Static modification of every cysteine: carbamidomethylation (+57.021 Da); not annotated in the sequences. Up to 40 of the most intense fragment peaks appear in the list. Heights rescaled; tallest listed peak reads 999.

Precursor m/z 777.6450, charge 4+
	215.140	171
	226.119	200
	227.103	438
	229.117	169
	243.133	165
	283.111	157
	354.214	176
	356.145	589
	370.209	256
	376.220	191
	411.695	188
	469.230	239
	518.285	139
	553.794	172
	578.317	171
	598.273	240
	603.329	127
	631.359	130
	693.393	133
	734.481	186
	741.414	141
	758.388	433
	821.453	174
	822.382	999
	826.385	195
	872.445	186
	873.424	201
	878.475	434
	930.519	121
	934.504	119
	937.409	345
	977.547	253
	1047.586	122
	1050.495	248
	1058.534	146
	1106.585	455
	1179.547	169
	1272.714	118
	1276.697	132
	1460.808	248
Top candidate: KGPAPELQGVEVALAPEELELDPM(+15.99)AMTQK
Match confidence: 55%
Close rivals: KGPAPELQGVEVALAPEELELDPMAM(+15.99)TQK - 45%
Protein: Splicing factor 3B subunit 2 (SF3B2, Q13435)
Protein positions: 815-843
Organism: Homo sapiens
Measured neutral mass: 3106.551 Da
Ions assigned (best match):
- EL-CO internal, 215.140
- GPA internal, 226.119
- PE internal, 227.103
- VE internal, 229.117
- EL internal, 243.133
- b4, 354.214
- PEE internal, 356.145
- y3, 376.220
- y7(2+), 411.695
- PEEL internal, 469.230
- b11(2+), 553.794
- PEELE internal, 598.273
- b12(2+), 603.329
- b7, 693.393
- y7-CH4SO, 758.388
- b8, 821.453
- y7, 822.382
- b9, 878.475
- y8, 937.409
- b10, 977.547
- y9, 1050.495
- b11, 1106.585
- y10, 1179.547
- b13, 1276.697
- b15, 1460.808
Further peaks fit a co-eluting peptide: KVNESSLNWPQLENIGNFIK [z=3] - b8 872.445, y8 934.504, y9 1047.586, b9 1058.534

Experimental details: organism=Homo sapiens. Experimental condition: material: cell line; strain: COV318. Digested with trypsin. Fragmentation was done with HCD.